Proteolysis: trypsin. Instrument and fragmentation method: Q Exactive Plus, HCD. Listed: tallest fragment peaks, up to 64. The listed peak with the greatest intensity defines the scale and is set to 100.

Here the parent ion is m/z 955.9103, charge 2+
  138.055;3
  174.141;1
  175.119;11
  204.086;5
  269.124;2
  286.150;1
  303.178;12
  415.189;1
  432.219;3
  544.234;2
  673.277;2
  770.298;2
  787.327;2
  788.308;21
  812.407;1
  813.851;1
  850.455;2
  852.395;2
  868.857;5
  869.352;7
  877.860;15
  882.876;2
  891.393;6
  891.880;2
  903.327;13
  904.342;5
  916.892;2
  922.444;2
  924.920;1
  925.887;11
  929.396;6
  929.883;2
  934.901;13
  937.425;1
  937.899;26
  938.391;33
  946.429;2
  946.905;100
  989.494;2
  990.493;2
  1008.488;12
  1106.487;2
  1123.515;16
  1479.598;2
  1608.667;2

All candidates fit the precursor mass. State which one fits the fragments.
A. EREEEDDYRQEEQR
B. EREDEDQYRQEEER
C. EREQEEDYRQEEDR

A fits best.

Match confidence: 99%
Fragment assignments: 946.905 precursor-H2O^2+, 788.308 b6, 1123.515 y8, 903.327 b7, 1008.488 y7, 303.178 y2, 175.119 y1, 869.352 b13^2+ 13C, 891.393 y13^2+, 868.857 b13^2+, 432.219 y3, 1106.487 y8-NH3, 673.277 b5, 544.234 b4, 1608.667 b12, 990.493 y7-H2O, 882.876 y13-NH3^2+, 770.298 b6-H2O, 269.124 b2-NH3, 1479.598 b11, 415.189 b3, 286.150 b2